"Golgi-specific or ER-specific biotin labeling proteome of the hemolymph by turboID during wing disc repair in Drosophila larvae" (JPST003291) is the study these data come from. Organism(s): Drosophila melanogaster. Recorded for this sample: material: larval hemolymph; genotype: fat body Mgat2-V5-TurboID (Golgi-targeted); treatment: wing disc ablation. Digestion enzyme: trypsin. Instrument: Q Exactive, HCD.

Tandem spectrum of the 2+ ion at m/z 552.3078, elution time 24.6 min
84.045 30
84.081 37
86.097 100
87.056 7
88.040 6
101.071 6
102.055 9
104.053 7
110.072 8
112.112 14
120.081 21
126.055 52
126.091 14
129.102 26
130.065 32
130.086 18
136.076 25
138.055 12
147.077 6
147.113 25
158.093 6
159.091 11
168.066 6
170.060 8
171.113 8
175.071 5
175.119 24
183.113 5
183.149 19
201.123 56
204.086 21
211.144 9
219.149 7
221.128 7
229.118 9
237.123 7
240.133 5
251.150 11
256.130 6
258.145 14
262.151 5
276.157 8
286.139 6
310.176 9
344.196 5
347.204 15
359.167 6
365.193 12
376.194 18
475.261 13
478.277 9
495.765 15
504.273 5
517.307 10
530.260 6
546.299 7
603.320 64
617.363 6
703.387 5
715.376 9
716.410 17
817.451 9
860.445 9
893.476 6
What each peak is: 84.045 is Imm-E-H2O, 84.081 is Imm-K-NH3, 86.097 is Imm-L/I, 87.056 is Imm-N, 88.040 is Imm-D, 102.055 is Imm-E, 112.112 is a1, 120.081 is Imm-F, 129.102 is y1-H2O, 130.086 is y1-NH3, 147.113 is y1, 183.149 is a2, 211.144 is b2, 258.145 is y2-H2O, 276.157 is y2, 715.376 is b6, 893.476 is y7
Interpretation: (+26)-IADKNFLEK [35%]
Measured neutral mass: 1102.601 Da